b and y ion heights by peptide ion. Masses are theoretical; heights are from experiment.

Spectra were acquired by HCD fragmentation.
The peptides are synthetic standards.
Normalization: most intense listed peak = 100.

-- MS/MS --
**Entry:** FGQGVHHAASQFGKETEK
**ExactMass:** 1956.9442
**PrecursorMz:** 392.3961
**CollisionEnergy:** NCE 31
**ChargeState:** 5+
#mass/charge	rel. int.	annotation
147.113	100	y1
205.097	30	b2
255.126	3	b7³⁺
276.155	23	y2
317.674	9	y5²⁺
333.156	12	b3
346.185	31	y6²⁺
377.203	46	y3
382.185	49	b7²⁺
390.177	10	b4
399.203	5	y11³⁺
417.704	36	b8²⁺
419.719	53	y7²⁺
444.890	5	y12³⁺
453.222	25	b9²⁺
484.909	10	b14³⁺
489.246	15	b5
490.576	13	y13³⁺
496.738	11	b10²⁺
506.246	55	y4
527.264	22	y9²⁺
542.606	11	y15³⁺
562.783	5	y10²⁺
585.292	4	y16³⁺
598.301	22	y11²⁺
626.305	19	b6
634.341	19	y5
666.831	15	y12²⁺
691.362	82	y6
763.363	8	b7
838.430	33	y7

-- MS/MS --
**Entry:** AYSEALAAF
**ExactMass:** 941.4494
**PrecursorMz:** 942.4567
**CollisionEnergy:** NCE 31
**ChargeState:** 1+
#mass/charge	rel. int.	annotation
235.108	28	b2
237.123	27	y2
322.140	26	b3
451.182	78	b4
522.219	100	b5
635.304	55	b6
706.341	31	b7

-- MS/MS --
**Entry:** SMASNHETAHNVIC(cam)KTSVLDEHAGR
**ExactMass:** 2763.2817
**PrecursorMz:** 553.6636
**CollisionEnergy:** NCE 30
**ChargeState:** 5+
#mass/charge	rel. int.	annotation
175.119	15	y1
219.080	82	b2
220.622	38	y4²⁺
232.140	26	y2
285.143	64	y5²⁺
290.117	13	b3
303.178	69	y3
342.657	10	y6²⁺
399.199	41	y7²⁺
404.883	10	y11³⁺
427.188	3	b12³⁺
440.236	54	y4
448.733	21	y8²⁺
458.226	5	y12³⁺
492.249	31	y9²⁺
495.921	3	y13³⁺
533.722	5	b10²⁺
542.773	38	y10²⁺
566.958	23	y15³⁺
569.279	82	y5
590.744	33	b11²⁺
606.820	26	y11²⁺
612.644	28	y16³⁺
636.323	5	y17³⁺
640.278	41	b12²⁺
670.006	15	y18³⁺
684.306	100	y6
686.836	59	y12²⁺
696.820	13	b13²⁺
713.020	13	y19³⁺
743.378	64	y13²⁺
758.706	13	y20³⁺
776.835	5	b14²⁺
792.912	18	y14²⁺
797.390	90	y7
849.933	23	y15²⁺
896.458	18	y8
983.490	31	y9
1084.538	26	y10